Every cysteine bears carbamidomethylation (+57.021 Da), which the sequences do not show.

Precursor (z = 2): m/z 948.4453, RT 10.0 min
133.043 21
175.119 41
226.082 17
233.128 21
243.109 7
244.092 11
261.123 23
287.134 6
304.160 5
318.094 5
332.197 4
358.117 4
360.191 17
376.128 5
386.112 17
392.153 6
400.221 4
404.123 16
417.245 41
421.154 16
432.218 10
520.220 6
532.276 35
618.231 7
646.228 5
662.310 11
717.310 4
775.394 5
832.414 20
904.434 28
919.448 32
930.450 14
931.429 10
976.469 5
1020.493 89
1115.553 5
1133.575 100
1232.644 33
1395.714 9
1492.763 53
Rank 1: ENCPYVITSGITEQER
Certainty: 0.99
Modified residues: only the fixed ones; Matched intensity: 77%; Cleavages seen: 13 of 15; Neutral mass: 1894.876 Da; Order not shown by the fragments: E1-N2, T12-E13
Peak labels: 1133.575 y10 | 1020.493 y9 | 1492.763 y13 | 175.119 y1 | 1232.644 y11 | 919.448 y8 | 261.123 internal PY | 233.128 internal PY-CO | 133.043 C(cam) immonium | 832.414 y7 | 360.191 internal PYV | 226.082 b2-H2O | 386.112 b3-H2O | 404.123 b3 | 421.154 internal CPY | 662.310 y5 | 244.092 b2 | 432.218 y3 | 1395.714 y12 | 520.220 internal CPYV | 287.134 y2-NH3 | 646.228 b5-H2O | 376.128 a3 | 304.160 y2 | 775.394 y6

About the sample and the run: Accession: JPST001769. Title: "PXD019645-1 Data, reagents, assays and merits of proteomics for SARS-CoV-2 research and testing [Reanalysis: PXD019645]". The protein sample was treated with trypsin for digestion. The spectra were recorded on Orbitrap Fusion Lumos.